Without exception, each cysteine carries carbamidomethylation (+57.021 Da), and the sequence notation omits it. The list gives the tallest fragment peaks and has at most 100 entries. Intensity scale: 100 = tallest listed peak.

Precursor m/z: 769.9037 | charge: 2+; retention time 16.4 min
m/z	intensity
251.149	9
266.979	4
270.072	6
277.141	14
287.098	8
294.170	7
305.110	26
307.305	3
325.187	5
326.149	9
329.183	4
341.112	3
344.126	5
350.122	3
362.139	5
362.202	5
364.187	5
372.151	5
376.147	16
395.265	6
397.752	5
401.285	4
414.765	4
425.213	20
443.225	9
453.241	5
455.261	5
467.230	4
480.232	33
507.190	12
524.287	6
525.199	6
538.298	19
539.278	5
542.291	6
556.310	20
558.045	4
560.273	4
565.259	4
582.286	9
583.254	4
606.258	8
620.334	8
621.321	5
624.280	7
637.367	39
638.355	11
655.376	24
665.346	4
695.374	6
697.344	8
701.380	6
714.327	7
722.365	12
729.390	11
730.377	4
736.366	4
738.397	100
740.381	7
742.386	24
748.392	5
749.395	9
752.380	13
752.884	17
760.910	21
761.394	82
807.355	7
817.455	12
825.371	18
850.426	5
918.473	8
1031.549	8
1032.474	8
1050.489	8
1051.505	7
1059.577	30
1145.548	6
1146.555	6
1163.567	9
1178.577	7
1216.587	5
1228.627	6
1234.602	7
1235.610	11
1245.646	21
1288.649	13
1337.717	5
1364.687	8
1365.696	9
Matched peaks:
761.394 parent-NH3^2
480.232 b4
1059.577 y9
760.910 parent-H2O^2
1245.646 y11
277.141 b2-NH3
722.365 b6
817.455 y7
1365.696 b12 M+1
1364.687 b12
294.170 b2
701.380 y12^2
1228.627 y11-NH3
850.426 b7
467.230 b8-H2O^2
Possible peptides:
1) HRADLEQTLSNVR: 99%
Mods: none
Chemical formula: C63H107N23O22
Monoisotopic mass: 1537.7961 Da
From protein: Heat shock protein 70 family protein (MXAN_5323, Q1D1K0)
Taxon: Myxococcus xanthus

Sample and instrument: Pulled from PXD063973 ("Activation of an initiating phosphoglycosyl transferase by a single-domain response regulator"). The biological material was derived from Myxococcus xanthus DK 1622. Recorded for this sample: strain: DK1622 background; material: cells. For digestion, trypsin was used. Instrument and fragmentation method: Orbitrap Exploris 480, HCD.